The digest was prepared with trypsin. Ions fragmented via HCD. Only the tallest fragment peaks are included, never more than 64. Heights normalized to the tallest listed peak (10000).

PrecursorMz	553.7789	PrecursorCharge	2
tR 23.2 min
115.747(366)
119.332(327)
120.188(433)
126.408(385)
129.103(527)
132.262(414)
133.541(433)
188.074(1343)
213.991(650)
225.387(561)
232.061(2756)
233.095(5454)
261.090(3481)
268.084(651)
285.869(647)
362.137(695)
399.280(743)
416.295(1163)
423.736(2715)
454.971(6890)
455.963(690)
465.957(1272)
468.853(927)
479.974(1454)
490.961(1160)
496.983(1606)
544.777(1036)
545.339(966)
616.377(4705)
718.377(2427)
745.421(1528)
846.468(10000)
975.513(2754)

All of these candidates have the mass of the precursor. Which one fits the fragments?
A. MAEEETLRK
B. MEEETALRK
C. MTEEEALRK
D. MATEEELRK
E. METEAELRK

The answer is METEAELRK, option E. Compare the matched b and y ions: 2 for A, 5 for B, 6 for C, 3 for D and 9 for E.

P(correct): 99%
Fragment matches: y(1)-H2O (129.10) | a(2) (233.10) | b(2) (261.09) | b(3) (362.14) | y(3) (416.30) | y(7)(2+) (423.74) | prec-H2O(2+) (544.78) | y(4) (545.34) | y(5) (616.38) | y(6) (745.42) | y(7) (846.47) | y(8) (975.51)